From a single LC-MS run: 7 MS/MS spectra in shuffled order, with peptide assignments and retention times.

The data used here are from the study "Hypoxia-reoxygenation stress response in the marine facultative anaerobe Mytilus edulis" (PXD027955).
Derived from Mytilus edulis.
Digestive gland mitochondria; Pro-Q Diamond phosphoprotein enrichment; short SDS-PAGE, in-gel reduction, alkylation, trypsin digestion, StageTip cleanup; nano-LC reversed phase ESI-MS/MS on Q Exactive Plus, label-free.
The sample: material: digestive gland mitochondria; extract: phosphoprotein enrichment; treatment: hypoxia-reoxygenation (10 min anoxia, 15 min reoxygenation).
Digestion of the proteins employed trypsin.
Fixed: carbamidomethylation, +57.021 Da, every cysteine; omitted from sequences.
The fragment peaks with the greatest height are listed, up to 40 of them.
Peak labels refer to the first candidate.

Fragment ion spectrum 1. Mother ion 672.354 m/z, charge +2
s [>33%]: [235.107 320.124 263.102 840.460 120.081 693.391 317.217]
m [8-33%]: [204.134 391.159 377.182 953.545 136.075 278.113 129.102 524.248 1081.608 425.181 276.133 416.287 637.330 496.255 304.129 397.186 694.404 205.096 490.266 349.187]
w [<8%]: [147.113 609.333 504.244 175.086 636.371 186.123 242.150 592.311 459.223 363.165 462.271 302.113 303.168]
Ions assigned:
- 147.11: y1
- 204.13: y2
- 317.22: y3
- 416.29: y4
- 636.37: y6
- 693.39: y7
- 840.46: y8
- 953.55: y9
- 1081.61: y11
- 263.10: b2
- 320.12: b3
- 391.16: b4
- 504.24: b5
- 129.10: y1-H2O
- 186.12: y2-H2O
- 302.11: b3-H2O
- 235.11: a2
- 363.17: a4
- 205.10: FG internal
- 242.15: GAL internal
- 276.13: FGA internal
- 278.11: GGY internal
- 377.18: GGYV internal
- 425.18: FGGY internal
- 120.08: F immonium
- 136.08: Y immonium
Ranking:
- DFGALFGGYVIGK (99%)
Elution time: 140.9 minutes

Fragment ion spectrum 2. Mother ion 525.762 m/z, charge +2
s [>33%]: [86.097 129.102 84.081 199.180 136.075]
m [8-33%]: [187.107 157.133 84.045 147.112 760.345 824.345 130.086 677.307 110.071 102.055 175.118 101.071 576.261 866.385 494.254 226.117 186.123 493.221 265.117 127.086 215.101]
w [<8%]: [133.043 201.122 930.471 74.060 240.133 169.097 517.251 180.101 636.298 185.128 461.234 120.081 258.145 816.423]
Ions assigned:
- 147.11: y1
- 461.23: y4
- 576.26: y5
- 677.31: y6
- 824.35: y7
- 129.10: y1-H2O
- 130.09: y1-NH3
- 258.15: y2-H2O
- 760.35: y7-CH4SO
- 199.18: a2
- 517.25: prec-NH3(2+)
- 74.06: T immonium
- 84.05: E-H2O immonium
- 84.08: K-NH3 immonium
- 86.10: L/I immonium
- 101.07: Q immonium
- 102.06: E immonium
Ranking:
- LIM[Oxidation]TDQGEK (99%)
Elution time: 21.8 minutes

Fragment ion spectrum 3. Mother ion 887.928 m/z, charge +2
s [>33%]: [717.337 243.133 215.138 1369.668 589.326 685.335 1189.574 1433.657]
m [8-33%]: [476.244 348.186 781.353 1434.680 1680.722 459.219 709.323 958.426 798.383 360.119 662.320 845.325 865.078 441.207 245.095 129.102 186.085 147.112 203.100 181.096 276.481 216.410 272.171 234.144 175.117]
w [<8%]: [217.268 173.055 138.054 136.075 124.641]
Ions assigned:
- 147.11: y1
- 234.14: y2
- 348.19: y3
- 476.24: y4
- 589.33: y5
- 1189.57: y10
- 1433.66: y12
- 717.34: y12(2+)
- 243.13: b2
- 129.10: y1-H2O
- 459.22: y4-NH3
- 1369.67: y12-CH4SO
- 685.34: y12-CH4SO(2+)
- 215.14: a2
- 245.10: PM[Oxidation] internal
- 360.12: PM[Oxidation]D internal
Ranking:
- ELVPM[Oxidation]DTQQQIQNSK (90%)
Elution time: 59.1 minutes

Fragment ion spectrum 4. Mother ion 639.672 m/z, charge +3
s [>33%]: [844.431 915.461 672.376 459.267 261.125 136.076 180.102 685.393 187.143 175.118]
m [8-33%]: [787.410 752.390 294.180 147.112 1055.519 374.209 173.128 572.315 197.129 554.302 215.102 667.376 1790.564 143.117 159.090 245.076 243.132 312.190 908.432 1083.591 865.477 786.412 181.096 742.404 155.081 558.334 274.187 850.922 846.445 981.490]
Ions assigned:
- 175.12: y1
- 274.19: y2
- 459.27: y4
- 558.33: y5
- 672.38: y6
- 787.41: y7
- 844.43: y8
- 915.46: y9
- 261.13: b2
- 374.21: b3
- 572.32: b5
- 685.39: b6
- 1055.52: y11-CH4SO
- 197.13: b2-CH4SO
- 554.30: b5-H2O
- 667.38: b6-H2O
- 294.18: LPT-H2O internal
- 312.19: LPT internal
Ranking:
- LM[Oxidation]LPTILGM[Oxidation]AGDNVANVR (99%)
Elution time: 112.1 minutes

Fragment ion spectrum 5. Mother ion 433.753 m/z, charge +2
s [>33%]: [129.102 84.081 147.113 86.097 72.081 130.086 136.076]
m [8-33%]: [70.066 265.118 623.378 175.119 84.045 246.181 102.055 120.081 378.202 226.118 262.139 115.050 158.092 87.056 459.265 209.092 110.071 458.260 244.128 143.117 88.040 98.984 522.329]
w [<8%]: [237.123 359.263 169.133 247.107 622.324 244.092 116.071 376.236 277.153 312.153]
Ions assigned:
- 147.11: y1
- 246.18: y2
- 359.26: y3
- 522.33: y4
- 623.38: y5
- 376.24: y6(2+)
- 244.13: b2
- 129.10: y1-H2O
- 130.09: y1-NH3
- 226.12: b2-H2O
- 88.04: a1
- 378.20: TYL internal
- 72.08: V immonium
- 84.08: K-NH3 immonium
- 86.10: L/I immonium
- 136.08: Y immonium
Ranking:
- DKTYLVK (99%)
Elution time: 24.6 minutes

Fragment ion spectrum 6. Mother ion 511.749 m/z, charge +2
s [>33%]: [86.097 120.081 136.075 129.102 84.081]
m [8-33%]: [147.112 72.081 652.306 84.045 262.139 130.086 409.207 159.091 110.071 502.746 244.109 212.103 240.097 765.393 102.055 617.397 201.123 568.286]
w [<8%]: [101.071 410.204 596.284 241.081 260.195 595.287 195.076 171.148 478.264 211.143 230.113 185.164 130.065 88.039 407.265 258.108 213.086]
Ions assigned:
- 147.11: y1
- 262.14: y2
- 409.21: y3
- 595.29: y4
- 652.31: y5
- 765.39: y6
- 258.11: b2
- 129.10: y1-H2O
- 130.09: y1-NH3
- 240.10: b2-H2O
- 241.08: b2-NH3
- 410.20: b4-H2O
- 596.28: b5-H2O
- 101.07: a1
- 230.11: a2
- 502.75: prec-H2O(2+)
- 244.11: GW internal
- 84.05: E-H2O immonium
- 84.08: K-NH3 immonium
- 86.10: L/I immonium
- 88.04: D immonium
- 102.06: E immonium
- 120.08: F immonium
- 159.09: W immonium
Ranking:
- QEIGWFDK (99%)
Elution time: 85.5 minutes

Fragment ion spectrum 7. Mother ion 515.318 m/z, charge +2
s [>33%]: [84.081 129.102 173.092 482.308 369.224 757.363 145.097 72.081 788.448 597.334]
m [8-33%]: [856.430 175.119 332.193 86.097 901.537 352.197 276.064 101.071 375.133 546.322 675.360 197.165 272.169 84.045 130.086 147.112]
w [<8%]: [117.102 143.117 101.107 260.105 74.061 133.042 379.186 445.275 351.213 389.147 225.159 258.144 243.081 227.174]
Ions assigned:
- 147.11: y1
- 332.19: y3
- 445.28: y4
- 546.32: y5
- 675.36: y6
- 788.45: y7
- 901.54: y8
- 129.10: y1-H2O
- 130.09: y1-NH3
- 258.14: y2-NH3
- 225.16: b2-NH3
- 101.11: a1
- 74.06: T immonium
- 84.05: E-H2O immonium
- 84.08: K-NH3 immonium
- 86.10: L/I immonium
- 101.07: Q immonium
Ranking:
- KLLETLGQK (99%)
Elution time: 42.6 minutes